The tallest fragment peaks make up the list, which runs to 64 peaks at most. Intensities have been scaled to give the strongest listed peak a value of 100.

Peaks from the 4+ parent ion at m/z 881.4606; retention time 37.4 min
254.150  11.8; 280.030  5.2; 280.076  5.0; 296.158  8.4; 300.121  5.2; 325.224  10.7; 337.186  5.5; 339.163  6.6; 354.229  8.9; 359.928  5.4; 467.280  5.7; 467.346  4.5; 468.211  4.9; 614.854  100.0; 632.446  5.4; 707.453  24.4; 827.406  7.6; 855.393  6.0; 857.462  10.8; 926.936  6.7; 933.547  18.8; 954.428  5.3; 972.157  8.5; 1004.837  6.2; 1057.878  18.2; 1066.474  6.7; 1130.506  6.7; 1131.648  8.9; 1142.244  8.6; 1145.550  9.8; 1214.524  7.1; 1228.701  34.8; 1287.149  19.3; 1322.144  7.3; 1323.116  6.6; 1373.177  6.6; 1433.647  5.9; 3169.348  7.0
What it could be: {"VGPVSAVGLTAPGKDEEMAPASTEPPTPEPPIKPR": "60%"}
Neutral mass: 3521.813 Da
Peak labels: 254.150 = b3 | 296.158 = int PPT | 354.229 = y6++ | 467.280 = y8++ | 614.854 = y11++ | 707.453 = y6 | 857.462 = y16++ | 933.547 = y8 | 1004.837 = y29+++ | 1131.648 = y10 | 1228.701 = y11

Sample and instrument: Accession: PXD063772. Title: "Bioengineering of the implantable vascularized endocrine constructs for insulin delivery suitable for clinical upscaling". The sample was prepared from Homo sapiens. Protease: trypsin. Analysis was carried out on Q Exactive.